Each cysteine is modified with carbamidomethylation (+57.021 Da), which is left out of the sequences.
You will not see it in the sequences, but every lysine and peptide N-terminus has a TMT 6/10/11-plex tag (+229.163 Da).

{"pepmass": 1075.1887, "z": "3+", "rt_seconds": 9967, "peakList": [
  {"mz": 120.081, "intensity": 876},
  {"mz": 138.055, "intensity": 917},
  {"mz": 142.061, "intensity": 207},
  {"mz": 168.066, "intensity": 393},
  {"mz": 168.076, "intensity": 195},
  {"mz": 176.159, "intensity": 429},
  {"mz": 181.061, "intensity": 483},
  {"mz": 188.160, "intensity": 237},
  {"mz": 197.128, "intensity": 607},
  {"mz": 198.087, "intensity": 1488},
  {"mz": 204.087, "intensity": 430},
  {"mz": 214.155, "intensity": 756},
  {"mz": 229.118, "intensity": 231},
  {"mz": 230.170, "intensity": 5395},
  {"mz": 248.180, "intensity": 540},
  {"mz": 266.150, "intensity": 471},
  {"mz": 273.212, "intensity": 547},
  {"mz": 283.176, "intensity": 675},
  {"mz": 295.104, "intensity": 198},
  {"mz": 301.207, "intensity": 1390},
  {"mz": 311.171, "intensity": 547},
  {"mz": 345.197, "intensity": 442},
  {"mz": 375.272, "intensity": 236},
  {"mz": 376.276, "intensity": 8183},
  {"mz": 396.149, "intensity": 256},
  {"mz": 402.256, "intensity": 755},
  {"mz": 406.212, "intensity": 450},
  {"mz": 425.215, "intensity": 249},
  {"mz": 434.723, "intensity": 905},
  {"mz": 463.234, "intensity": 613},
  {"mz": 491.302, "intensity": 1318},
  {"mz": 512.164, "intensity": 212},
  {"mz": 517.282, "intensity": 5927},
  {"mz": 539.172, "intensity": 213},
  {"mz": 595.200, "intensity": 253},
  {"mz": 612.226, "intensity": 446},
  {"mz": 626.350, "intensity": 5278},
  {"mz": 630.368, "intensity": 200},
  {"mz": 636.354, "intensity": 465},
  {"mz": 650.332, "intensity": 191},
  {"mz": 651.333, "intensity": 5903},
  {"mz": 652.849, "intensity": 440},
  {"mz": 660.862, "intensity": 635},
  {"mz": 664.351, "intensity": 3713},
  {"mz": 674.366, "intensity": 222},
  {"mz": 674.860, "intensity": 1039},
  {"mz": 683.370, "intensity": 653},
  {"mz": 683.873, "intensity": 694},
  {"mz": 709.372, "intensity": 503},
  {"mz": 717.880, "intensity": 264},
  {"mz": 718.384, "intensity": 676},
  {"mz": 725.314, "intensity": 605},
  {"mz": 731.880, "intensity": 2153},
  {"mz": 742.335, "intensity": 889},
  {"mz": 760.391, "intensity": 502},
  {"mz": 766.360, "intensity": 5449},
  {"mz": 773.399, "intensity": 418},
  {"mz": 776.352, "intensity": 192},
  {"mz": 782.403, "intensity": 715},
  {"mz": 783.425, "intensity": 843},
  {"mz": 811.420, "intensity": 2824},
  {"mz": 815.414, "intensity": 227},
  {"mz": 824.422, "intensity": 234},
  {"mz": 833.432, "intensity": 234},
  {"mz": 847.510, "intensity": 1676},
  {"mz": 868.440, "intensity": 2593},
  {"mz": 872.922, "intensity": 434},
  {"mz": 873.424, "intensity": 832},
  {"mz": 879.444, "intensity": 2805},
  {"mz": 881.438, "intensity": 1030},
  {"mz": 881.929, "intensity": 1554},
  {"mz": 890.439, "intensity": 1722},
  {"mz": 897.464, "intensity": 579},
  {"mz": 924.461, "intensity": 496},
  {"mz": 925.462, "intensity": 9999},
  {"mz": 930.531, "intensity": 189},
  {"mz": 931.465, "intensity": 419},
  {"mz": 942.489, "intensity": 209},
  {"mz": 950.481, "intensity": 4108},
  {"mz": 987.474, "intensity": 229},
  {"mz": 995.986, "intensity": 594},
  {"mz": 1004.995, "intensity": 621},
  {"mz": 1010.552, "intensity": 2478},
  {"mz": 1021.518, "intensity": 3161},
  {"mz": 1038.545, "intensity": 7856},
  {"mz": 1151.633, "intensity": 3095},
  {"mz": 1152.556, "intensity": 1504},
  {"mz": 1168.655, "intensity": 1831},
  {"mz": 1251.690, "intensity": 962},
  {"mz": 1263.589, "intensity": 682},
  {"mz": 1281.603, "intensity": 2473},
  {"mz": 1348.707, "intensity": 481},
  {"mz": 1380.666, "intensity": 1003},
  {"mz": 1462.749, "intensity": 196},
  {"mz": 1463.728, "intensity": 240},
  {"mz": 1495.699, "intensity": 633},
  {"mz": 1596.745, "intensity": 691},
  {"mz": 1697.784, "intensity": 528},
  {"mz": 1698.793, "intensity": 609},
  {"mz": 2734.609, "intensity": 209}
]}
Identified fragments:
mz,ion
376.28,y(1) +K
491.30,y(2) +D
651.33,y(3) +C
766.36,y(4) +D
879.44,y(5) +I
950.48,y(6) +A
1021.52,y(7) +A
1152.56,y(8) +M
1281.60,y(9) +E
1380.67,y(10) +V
1495.70,y(11) +D
1596.75,y(12) +T
1697.78,y(13) +T
301.21,b(1) +A
402.26,b(2) +T
517.28,b(3) +D
664.35,b(4) +F
811.42,b(5) +F
868.44,b(6) +G
925.46,b(7) +G
1038.55,b(8) +I
1151.63,b(9) +L
1263.59,y(9)-H2O
1348.71,b(11)-CH4SO
1462.75,b(12)-CH4SO
273.21,a(1)
636.35,a(4)
783.43,a(5)
897.46,a(7)
1010.55,a(8)
229.12,int. VE
120.08,F immonium
230.17,tag ion
1698.79,y(13) iso1
Putative IDs:
  ATDFFGGILM(ox)NNTTDVEMAAIDCDK, probability 0.99
Theoretical neutral mass: 3222.5289 Da
Explained intensity: 67%
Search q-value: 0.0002
Protein match: Protein transport protein Sec24D (SEC24D, O94855)
Taxon: Homo sapiens

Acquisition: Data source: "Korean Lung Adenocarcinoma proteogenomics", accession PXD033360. Source organism: Homo sapiens. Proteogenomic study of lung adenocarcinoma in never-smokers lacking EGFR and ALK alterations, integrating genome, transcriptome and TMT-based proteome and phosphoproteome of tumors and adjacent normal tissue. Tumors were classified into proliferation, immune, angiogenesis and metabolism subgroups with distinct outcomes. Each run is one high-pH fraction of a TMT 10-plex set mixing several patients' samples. Sample conditions: material: lung tissue; clinical group: never-smoker lung adenocarcinoma without EGFR or ALK alteration; extract: tryptic peptides, high-pH reversed-phase fraction, global proteome; fraction: 3. Protein digestion was performed with trypsin. Spectra from Q Exactive, fragmentation method HCD.